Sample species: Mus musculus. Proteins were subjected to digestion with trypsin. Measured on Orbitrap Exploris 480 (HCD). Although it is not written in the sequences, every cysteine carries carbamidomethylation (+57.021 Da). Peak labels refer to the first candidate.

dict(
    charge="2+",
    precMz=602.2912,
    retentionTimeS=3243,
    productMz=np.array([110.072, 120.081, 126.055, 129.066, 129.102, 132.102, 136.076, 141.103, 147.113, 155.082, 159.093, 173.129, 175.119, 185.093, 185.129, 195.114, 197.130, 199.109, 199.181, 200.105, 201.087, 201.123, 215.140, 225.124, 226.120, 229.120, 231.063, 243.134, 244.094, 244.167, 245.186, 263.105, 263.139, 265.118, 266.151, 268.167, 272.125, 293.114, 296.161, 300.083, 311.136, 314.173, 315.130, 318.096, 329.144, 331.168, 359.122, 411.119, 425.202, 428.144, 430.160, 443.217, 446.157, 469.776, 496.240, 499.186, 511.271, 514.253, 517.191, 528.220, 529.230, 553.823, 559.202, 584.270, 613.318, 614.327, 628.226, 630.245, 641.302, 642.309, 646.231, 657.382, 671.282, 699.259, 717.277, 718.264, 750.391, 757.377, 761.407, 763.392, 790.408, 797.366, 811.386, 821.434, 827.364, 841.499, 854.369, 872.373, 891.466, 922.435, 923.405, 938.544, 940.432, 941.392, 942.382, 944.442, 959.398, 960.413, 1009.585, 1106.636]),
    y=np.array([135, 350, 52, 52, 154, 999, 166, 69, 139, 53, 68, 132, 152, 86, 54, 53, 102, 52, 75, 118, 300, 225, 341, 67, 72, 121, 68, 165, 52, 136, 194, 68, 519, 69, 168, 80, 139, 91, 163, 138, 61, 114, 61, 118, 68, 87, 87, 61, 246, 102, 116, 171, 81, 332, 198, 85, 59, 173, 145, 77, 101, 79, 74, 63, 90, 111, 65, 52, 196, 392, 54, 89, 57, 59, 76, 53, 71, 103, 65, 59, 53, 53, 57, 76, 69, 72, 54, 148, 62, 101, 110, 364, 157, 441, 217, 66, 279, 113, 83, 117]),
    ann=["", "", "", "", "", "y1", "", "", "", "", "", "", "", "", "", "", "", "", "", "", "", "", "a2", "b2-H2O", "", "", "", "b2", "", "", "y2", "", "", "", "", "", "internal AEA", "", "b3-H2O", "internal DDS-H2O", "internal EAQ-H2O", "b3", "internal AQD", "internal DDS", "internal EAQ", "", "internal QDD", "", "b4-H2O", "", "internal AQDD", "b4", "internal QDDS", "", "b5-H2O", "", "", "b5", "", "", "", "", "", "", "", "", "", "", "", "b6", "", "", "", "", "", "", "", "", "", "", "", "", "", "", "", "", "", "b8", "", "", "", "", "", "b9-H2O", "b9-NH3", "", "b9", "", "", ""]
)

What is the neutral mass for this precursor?
1202.568 Da, calculated as (m/z − 1.00728) × 2.

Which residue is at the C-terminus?
L/I = leucine or isoleucine.

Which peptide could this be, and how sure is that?
ELAEAQDDSIL (0.99)